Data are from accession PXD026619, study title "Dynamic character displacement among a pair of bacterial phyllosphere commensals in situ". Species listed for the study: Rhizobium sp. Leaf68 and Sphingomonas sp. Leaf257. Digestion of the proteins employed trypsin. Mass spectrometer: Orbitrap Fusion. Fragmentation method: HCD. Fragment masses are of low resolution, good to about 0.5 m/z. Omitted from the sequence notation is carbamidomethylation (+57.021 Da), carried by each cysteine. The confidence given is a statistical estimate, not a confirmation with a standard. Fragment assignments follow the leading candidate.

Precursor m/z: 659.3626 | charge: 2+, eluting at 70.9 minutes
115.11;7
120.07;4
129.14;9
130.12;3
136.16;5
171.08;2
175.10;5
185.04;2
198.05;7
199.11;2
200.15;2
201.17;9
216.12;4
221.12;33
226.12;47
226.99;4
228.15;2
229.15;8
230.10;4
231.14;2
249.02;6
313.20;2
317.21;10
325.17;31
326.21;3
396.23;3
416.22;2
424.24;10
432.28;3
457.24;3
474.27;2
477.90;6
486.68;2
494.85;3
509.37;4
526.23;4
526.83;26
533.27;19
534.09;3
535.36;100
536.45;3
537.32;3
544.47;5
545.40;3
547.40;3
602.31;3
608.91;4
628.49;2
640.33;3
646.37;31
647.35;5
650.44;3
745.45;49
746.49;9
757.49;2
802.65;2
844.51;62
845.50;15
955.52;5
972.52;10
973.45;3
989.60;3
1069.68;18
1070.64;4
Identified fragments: 175.10 -> y1 +R; 317.21 -> y3 +AA; 432.28 -> y4 +D; 533.27 -> y5 +T; 646.37 -> y6 +L; 745.45 -> y7 +V; 844.51 -> y8 +V; 972.52 -> y9 +Q; 1069.68 -> y10 +P; 535.36 -> y10^2; 608.91 -> y11^2 +F; 474.27 -> b4; 229.15 -> y2-NH3; 955.52 -> y9-NH3; 457.24 -> b4-NH3; 221.12 -> a2; 757.49 -> a7; 650.44 -> parent-H2O^2; 120.07 -> imm F; 534.09 -> y5+i; 647.35 -> y6+i; 746.49 -> y7+i; 845.50 -> y8+i; 973.45 -> y9+i; 1070.64 -> y10+i
Peptide: TFPQVVLTDAAR
Posterior probability: 0.99
PTMs: none | Molecular formula: C59H96N16O18 | Theoretical neutral mass: 1316.7089 Da | Precursor error: +1.4 ppm | Backbone bonds with an ion: 10 of 11 | Measured neutral mass: 1316.711 Da